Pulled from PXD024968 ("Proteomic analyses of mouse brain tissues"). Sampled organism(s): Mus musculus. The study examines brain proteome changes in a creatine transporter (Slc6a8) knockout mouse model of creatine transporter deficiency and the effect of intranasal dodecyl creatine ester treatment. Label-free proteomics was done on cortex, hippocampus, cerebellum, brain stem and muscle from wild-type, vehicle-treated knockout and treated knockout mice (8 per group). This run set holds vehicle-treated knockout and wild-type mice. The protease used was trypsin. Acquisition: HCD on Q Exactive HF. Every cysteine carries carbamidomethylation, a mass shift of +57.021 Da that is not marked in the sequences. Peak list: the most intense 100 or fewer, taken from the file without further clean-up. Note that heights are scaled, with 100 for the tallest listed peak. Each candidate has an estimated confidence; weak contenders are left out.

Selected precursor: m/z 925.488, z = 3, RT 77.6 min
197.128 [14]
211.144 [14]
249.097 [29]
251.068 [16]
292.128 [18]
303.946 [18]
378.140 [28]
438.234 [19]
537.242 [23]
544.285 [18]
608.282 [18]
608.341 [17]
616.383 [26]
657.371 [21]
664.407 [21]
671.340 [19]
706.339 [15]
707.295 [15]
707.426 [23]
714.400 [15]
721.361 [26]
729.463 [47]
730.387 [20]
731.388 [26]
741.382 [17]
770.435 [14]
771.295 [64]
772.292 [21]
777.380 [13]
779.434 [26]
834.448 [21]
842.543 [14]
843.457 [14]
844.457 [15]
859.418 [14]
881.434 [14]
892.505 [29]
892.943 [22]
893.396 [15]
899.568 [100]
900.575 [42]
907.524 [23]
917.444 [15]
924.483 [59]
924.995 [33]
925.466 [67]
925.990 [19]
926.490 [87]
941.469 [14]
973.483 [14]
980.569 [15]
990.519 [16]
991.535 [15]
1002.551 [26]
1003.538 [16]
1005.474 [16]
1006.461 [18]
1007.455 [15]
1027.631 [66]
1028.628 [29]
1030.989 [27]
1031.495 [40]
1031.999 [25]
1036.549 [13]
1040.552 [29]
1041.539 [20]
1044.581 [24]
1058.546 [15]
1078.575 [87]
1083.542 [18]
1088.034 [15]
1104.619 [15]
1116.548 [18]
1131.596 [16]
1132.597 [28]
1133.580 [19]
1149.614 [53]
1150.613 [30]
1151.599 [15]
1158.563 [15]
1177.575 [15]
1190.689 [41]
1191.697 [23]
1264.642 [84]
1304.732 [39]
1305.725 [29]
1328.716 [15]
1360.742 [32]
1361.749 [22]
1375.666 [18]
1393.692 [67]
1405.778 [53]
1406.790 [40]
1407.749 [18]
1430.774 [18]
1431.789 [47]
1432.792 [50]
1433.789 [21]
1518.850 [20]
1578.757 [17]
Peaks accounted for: 616.383 y5+, 729.463 y6+, 842.543 y7+, 899.568 y8+, 1027.631 y9+, 1190.689 y10+, 1304.732 y11+, 1405.778 y12+, 1518.850 y13+, 771.295 b6+, 707.295 b6-CH4SO+, 772.292 b6+ isotope, 900.575 y8+ isotope, 1028.628 y9+ isotope, 1191.697 y10+ isotope, 1305.725 y11+ isotope, 1406.790 y12+ isotope
Possible identities:
1. M[+15.9949]EIHEDPKFLITNYQGILTLNIR, high
PTMs: oxidation on M1 | Chemical formula: C125H200N32O37S | Theoretical neutral mass: 2773.4473 Da | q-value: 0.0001 | Protein: Myosin-binding protein C, fast-type (Mybpc2, Q5XKE0) | Species: Mus musculus | Observed mass: 2773.442 Da | Order not shown by the fragments: M1-D6, P7-L10, T19-R23
Looks chimeric with: SGEGQEDAGELDFSGLLK, 2+, precursor 926.43. Ions: 664.407 y6+, 779.434 y7+, 1078.575 y10+, 1149.614 y11+, 1264.642 y12+, 1393.692 y13+, 1578.757 y15+